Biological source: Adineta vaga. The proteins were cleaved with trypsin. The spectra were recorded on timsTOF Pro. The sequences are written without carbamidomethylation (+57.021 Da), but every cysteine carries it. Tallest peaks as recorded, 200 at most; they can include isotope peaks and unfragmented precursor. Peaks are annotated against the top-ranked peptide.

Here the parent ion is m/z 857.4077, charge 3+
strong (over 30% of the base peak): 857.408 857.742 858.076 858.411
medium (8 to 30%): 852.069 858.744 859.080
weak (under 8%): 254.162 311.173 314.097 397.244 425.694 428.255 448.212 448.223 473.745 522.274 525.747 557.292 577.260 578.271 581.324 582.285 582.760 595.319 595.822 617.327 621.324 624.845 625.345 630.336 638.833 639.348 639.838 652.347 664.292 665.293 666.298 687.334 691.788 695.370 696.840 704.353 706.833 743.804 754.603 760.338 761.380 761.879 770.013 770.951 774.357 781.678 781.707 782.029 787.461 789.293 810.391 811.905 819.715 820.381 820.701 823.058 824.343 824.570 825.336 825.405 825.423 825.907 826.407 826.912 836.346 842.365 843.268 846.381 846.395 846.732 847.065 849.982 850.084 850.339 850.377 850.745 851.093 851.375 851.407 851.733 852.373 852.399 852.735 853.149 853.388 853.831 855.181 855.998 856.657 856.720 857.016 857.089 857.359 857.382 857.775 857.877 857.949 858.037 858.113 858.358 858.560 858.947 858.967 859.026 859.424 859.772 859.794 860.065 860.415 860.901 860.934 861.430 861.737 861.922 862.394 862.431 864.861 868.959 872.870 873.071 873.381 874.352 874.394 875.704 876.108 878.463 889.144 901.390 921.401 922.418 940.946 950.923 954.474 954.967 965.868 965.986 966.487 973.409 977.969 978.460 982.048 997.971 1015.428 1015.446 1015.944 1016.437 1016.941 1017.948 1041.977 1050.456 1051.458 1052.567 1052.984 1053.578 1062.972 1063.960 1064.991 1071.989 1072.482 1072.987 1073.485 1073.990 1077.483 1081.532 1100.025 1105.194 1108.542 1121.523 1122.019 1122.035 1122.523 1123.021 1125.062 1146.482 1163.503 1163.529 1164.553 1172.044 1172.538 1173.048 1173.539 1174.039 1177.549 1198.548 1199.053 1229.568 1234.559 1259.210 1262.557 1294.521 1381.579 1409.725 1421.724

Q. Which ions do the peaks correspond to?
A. 254.162 is internal RP | 311.173 is b3-H2O+ | 425.694 is y7++ | 428.255 is b4+ | 448.212 is y4+ | 577.260 is y5+ | 595.319 is b10++ | 595.822 is b10++ isotope | 630.336 is b11-NH3++ | 638.833 is b11++ | 664.292 is y6+ | 665.293 is y6+ isotope | 666.298 is y6+ 2nd isotope | 704.353 is b12++ | 761.380 is b13++ | 761.879 is b13++ isotope | 819.715 is y21+++ | 824.343 is y14++ | 825.405 is b14++ | 850.377 is y7+ | 851.375 is y7+ isotope | 851.407 is precursor-H2O+++ | 851.733 is precursor-NH3+++ | 852.069 is precursor-NH3+++ isotope | 852.399 is precursor-NH3+++ 2nd isotope | 852.735 is precursor-NH3+++ 3rd isotope | 857.408 is precursor+++ | 857.742 is precursor+++ isotope | 860.934 is b15++ | 861.430 is b15++ isotope | 872.870 is y15++ | 921.401 is y8+ | 950.923 is y16++ | 1015.446 is y17++ | 1015.944 is y17++ isotope | 1016.437 is y17++ 2nd isotope | 1016.941 is y17++ 3rd isotope | 1052.567 is b9+ | 1052.984 is b18-H2O++ | 1053.578 is b9+ isotope | 1062.972 is y18-H2O++ | 1071.989 is y18++ | 1072.482 is y18++ isotope | 1072.987 is y18++ 2nd isotope | 1073.485 is y18++ 3rd isotope | 1121.523 is y19++ | 1122.019 is y19++ isotope | 1122.523 is y19++ 2nd isotope | 1123.021 is y19++ 3rd isotope | 1146.482 is y10-NH3+ | 1163.529 is y10+ | 1172.044 is y20++ | 1172.538 is y20++ isotope | 1173.048 is y20++ 2nd isotope | 1198.548 is b21++ | 1199.053 is b21++ isotope | 1381.579 is y12+

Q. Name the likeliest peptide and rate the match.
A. {"LNTVLERPEHSMNQAWSETGDR": "99%"}